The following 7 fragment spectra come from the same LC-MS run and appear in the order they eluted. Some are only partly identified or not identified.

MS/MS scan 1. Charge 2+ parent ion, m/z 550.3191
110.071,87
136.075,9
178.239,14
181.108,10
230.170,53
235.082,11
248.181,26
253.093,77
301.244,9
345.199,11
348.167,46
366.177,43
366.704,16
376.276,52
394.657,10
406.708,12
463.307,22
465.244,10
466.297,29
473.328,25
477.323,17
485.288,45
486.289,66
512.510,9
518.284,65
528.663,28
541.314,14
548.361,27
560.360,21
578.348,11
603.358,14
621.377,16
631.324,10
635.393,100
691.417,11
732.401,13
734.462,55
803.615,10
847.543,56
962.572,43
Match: HDLVSATK(+229.16) (99%)
Marked peaks:
y1 376.276
y2 477.323
y3 548.361
y4 635.393
y5 734.462
y6 847.543
y7 962.572
b2 253.093
b3 366.177
b4 465.244
b2-18 235.082
b3-18 348.167
prec-18^2 541.314
imm. H 110.071
intact tag 230.170

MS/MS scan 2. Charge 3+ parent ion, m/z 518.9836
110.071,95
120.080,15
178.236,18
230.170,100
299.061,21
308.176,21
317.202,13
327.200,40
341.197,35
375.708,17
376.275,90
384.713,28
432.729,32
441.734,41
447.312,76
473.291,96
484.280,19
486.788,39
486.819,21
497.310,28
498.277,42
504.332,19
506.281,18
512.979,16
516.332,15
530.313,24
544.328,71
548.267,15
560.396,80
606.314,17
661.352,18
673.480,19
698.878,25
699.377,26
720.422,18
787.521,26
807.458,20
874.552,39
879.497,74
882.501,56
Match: (+229.16)-KDAHSNLLAK(+229.16) (50%) or K(+229.16)DAHSNLLAK(+229.16) (45%)
Same sequence; the site is what is uncertain.
Marked peaks (best match):
y1 376.275
y2 447.312
y3 560.396
y4 673.480
y5 787.521
y6 874.552
b2 473.291
b3 544.328
b4^2 341.197
b5^2 384.713
b6^2 441.734
b7^2 498.277
b5-18^2 375.708
b6-18^2 432.729
a3 516.332
prec-18^3 512.979
imm. H 110.071
intact tag 230.170

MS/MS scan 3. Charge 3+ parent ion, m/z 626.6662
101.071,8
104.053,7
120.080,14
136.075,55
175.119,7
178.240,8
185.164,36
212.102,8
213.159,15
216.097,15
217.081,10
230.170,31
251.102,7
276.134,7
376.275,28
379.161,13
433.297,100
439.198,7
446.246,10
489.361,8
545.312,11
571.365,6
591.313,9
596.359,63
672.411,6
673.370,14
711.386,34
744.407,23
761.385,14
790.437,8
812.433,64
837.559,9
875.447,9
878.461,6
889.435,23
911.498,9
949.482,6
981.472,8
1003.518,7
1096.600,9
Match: LVSQYFQTVTDYGK(+229.16) (99%)
Marked peaks:
y1 376.275
y2 433.297
y3 596.359
y4 711.386
y5 812.433
y6 911.498
b2 213.159
b5 591.313
b8-18 949.482
a2 185.164
int. SQ 216.097
int. TD 217.081
int. FQ 276.134
int. SQY 379.161
int. QYF 439.198
imm. Q 101.071
imm. F 120.080
imm. Y 136.075
intact tag 230.170

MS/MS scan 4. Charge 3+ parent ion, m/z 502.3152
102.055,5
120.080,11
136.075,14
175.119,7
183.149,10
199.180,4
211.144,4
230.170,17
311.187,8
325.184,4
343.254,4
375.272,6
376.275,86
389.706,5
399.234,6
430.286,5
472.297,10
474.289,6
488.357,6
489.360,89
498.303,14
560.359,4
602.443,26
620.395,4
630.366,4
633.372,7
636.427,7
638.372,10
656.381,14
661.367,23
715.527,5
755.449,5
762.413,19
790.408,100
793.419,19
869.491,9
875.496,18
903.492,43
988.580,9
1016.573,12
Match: RLEVYELLLK(+229.16) (99%)
Marked peaks:
y1 376.275
y2 489.360
y3 602.443
y4 715.527
b3 399.234
b4 498.303
b5 661.367
b6 790.408
b7 903.492
b8 1016.573
a5 633.372
a6 762.413
a7 875.496
a8 988.580
imm. E 102.055
imm. Y 136.075
intact tag 230.170

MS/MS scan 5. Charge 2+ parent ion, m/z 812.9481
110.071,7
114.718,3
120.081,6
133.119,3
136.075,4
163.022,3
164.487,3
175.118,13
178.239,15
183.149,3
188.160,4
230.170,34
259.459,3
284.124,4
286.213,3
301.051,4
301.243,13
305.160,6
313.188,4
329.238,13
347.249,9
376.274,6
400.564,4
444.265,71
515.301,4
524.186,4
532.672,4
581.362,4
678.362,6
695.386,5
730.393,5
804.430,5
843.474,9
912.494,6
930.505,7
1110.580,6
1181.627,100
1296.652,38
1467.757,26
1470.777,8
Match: (+229.16)-VN(+0.98)AQSLSPYLFR (99%)
Marked peaks:
y1 175.118
y5 695.386
y10 1181.627
y11 1296.652
b1 329.238
b2 444.265
b3 515.301
b5 730.393
b6 843.474
b7 930.505
y2-17 305.160
y5-17 678.362
b7-18 912.494
a1 301.243
prec-17^2 804.430
imm. F 120.081
imm. Y 136.075
intact tag 230.170

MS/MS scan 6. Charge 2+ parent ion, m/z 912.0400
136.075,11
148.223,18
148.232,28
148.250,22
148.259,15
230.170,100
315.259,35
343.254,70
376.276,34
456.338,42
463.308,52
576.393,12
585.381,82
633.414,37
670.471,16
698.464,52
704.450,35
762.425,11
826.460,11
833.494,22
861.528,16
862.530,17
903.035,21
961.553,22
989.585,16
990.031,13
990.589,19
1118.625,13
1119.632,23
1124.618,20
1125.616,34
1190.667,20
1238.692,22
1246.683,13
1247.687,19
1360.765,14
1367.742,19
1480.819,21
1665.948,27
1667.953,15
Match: (+229.16)-LIELYQEAGISK(+229.16) selected as M+1 (99%)
Marked peaks:
y1 376.276
y2 463.308
y3 576.393
y4 633.414
y5 704.450
y6 833.494
y7 961.553
y8 1124.618
b1 343.254
b2 456.338
b3 585.381
b4 698.464
b5 861.528
b6 989.585
b7 1118.625
b9 1246.683
a1 315.259
a4 670.471
prec-17^2 903.035
imm. Y 136.075
intact tag 230.170
b5 isotope 862.530
b6 isotope 990.589
b7 isotope 1119.632
y8 isotope 1125.616
b9 isotope 1247.687

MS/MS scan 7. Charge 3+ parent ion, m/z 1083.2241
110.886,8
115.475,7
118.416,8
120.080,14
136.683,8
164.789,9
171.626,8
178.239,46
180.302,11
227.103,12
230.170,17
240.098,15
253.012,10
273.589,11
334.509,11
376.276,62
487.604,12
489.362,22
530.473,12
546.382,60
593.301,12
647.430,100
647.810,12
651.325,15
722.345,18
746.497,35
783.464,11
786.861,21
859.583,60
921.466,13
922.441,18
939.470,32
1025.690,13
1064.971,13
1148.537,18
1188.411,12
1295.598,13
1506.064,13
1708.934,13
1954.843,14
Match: QFAAIHAEAPEFMEMSVEQEILVTGIK(+229.16) (90%)
Marked peaks:
y1 376.276
y2 489.362
y3 546.382
y4 647.430
y5 746.497
y6 859.583
b9 939.470
b13^2 722.345
b14^2 786.861
b6-17 651.325
b9-18 921.466
b9-17 922.441
b11-17 1148.537
b12-17 1295.598
b12-18^2 647.810
b19-18^2 1064.971
int. PE 227.103
imm. F 120.080
intact tag 230.170

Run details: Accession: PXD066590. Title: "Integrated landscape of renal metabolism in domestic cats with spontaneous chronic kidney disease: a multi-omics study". organism=Felis catus. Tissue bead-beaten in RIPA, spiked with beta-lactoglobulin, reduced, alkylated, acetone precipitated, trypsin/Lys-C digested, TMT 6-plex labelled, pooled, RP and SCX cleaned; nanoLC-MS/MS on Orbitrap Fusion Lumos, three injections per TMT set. Sample conditions: material: kidney medulla. enzyme=trypsin. Mass spectrometer used: Orbitrap Fusion Lumos.